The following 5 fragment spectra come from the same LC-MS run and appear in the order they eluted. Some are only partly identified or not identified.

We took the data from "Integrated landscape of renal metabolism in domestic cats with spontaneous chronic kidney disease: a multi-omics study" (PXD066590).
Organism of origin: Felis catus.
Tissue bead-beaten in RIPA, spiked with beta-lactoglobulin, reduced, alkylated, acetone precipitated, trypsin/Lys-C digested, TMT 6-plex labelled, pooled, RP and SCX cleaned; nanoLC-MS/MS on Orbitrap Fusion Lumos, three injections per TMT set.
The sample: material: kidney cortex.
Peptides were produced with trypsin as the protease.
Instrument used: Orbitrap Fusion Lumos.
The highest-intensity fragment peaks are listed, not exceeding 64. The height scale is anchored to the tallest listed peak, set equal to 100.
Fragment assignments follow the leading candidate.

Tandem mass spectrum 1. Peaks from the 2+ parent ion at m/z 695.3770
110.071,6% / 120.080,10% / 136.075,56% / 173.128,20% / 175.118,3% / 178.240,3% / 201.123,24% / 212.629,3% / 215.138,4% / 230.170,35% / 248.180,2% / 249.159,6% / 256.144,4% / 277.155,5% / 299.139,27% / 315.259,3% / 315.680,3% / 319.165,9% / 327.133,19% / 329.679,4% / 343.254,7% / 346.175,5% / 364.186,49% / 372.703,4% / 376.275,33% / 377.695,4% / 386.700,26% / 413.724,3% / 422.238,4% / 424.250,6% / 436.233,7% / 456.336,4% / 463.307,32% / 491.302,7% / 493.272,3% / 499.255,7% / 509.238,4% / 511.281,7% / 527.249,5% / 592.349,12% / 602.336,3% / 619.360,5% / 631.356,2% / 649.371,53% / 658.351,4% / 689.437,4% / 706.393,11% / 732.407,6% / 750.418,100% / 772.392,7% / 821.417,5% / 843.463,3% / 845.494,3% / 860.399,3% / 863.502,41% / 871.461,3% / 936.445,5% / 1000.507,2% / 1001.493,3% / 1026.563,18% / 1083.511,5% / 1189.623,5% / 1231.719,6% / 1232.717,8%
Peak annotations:
y1 376.275
y2 463.307
y3 592.349
y4 649.371
y5 750.418
y6 863.502
y7 1026.563
y8 1189.623
b2 201.123
b3 364.186
b4 527.249
y4-H2O 631.356
y5-H2O 732.407
y6-H2O 845.494
b3-H2O 346.175
b4-H2O 509.238
a2 173.128
a4 499.255
int(IT) 215.138
int(IY-CO) 249.159
int(IY) 277.155
int(YY-CO) 299.139
int(YY) 327.133
immonium Y 136.075
whole tag 230.170
Proposed peptide: SIYYITGESK[TMT6plex]
Probability: 99%
Theoretical neutral mass: 1388.7390 Da | Precursor error: +0.3 ppm | Bonds covered: 8 of 9 | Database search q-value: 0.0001 | Species: Felis catus | Neutral mass: 1388.739 Da

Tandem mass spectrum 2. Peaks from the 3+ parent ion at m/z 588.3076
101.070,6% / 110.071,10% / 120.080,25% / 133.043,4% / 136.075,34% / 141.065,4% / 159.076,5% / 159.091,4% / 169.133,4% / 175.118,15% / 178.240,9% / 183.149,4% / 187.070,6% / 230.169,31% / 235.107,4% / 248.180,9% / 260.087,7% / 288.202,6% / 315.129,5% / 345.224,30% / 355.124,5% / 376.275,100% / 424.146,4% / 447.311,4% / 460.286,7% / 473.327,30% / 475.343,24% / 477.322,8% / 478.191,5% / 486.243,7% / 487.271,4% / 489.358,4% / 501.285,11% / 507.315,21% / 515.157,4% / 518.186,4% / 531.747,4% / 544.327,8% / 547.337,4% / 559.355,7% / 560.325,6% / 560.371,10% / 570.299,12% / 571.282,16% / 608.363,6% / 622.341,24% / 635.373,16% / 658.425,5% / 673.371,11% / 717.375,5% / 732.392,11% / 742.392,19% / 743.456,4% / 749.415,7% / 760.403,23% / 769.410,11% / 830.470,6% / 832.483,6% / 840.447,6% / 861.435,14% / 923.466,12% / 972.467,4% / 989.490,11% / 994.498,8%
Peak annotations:
y1 376.275
y2 507.315
y3 622.341
y4 769.410
y5 840.447
b3 544.327
b4 673.371
b5 760.403
b6 923.466
b7 994.498
b5-H2O 742.392
int(YA) 235.107
immonium F 120.080
immonium Y 136.075
whole tag 230.169
Proposed peptide: [TMT6plex]-NSLESYAFN[Deamidated]MK[TMT6plex]
Probability: 99%
Theoretical neutral mass: 1761.9013 Da | Precursor error: -0.2 ppm | Bonds covered: 8 of 10 | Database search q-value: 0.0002 | Species: Felis catus | Neutral mass: 1761.901 Da

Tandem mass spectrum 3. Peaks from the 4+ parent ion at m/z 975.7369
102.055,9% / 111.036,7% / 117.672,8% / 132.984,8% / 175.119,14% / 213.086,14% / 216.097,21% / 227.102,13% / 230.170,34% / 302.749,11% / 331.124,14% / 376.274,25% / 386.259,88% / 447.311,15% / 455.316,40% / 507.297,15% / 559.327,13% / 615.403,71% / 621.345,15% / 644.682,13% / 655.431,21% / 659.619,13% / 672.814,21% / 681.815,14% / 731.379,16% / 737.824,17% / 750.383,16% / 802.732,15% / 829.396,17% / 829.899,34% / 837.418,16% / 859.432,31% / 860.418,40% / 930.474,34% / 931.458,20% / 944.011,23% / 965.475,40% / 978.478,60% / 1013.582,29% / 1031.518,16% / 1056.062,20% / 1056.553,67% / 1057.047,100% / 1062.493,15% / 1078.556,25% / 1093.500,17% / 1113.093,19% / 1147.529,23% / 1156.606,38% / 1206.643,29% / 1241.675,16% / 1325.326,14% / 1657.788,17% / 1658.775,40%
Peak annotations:
y1 376.274
y2 447.311
y4 615.403
y8 1013.582
y8(2+) 507.297
y10 1241.675
b3 621.345
b4 750.383
b5 837.418
b6 965.475
b7 1078.556
immonium E 102.055
whole tag 230.170
Proposed peptide: [TMT6plex]-EYVESQLQSTEPGAPEAVEPSEAPMPATEPAAK[TMT6plex] via the M+1 peak
Probability: 90%
Theoretical neutral mass: 3897.9236 Da | Bonds covered: 10 of 32 | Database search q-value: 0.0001 | Species: Felis catus | Neutral mass: 3898.918 Da (M+1 peak)

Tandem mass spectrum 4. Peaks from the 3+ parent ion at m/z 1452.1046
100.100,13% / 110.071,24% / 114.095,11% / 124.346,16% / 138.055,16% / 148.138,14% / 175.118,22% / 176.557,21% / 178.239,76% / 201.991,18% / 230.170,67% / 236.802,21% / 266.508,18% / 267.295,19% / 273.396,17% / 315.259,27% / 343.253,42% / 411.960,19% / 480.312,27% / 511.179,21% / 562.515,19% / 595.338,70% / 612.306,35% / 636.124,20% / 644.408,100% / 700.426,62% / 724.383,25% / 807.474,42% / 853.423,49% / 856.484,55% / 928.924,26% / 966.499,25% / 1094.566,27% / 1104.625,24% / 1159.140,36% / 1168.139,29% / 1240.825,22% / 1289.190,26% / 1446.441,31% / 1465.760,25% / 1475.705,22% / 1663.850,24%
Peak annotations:
y1 175.118
y6 644.408
y8 856.484
y11(2+) 700.426
y13(2+) 807.474
y21(2+) 1289.190
b1 343.253
b2 480.312
b3 595.338
b4 724.383
b5 853.423
b6 966.499
b7 1094.566
b8(2+) 612.306
b12 1663.850
y19-NH3(2+) 1159.140
a1 315.259
int(HDEE) 511.179
immonium H 110.071
whole tag 230.170
Proposed peptide: [TMT6plex]-LHDEEIQELQAQIQDQHVQIDVDVSK[TMT6plex]PDLTAALR via the M+1 peak
Probability: 40%
Not ruled out: [TMT6plex]-LHDEEIQELQAQIQDQHVQ[Deamidated]IDVDVSK[TMT6plex]PDLTAALR (confidence 20%); [TMT6plex]-LHDEEIQELQAQIQDQ[Deamidated]HVQIDVDVSK[TMT6plex]PDLTAALR (confidence 20%); none of these (confidence 20%)
Neutral mass: 4353.292 Da (M+1 peak)

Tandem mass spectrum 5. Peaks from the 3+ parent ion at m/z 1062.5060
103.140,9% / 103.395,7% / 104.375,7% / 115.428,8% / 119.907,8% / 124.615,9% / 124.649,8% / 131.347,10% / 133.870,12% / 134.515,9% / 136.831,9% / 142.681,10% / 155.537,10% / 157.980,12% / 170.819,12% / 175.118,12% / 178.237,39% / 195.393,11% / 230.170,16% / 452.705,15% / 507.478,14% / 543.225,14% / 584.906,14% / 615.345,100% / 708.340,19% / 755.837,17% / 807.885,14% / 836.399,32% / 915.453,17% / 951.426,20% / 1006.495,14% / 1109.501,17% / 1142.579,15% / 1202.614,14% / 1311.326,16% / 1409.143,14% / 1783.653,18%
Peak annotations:
y1 175.118
y5 615.345
y8 915.453
y10 1142.579
b4 708.340
b5 836.399
b6 951.426
b8 1109.501
whole tag 230.170
Proposed peptide: [TMT6plex]-SDFEQN[Deamidated]GTMGNVC[Carbamidomethyl]LFLNLANDPTIER
Probability: 90%
Theoretical neutral mass: 3184.5008 Da | Precursor error: -1.5 ppm | Bonds covered: 8 of 25 | Species: Felis catus | Neutral mass: 3184.496 Da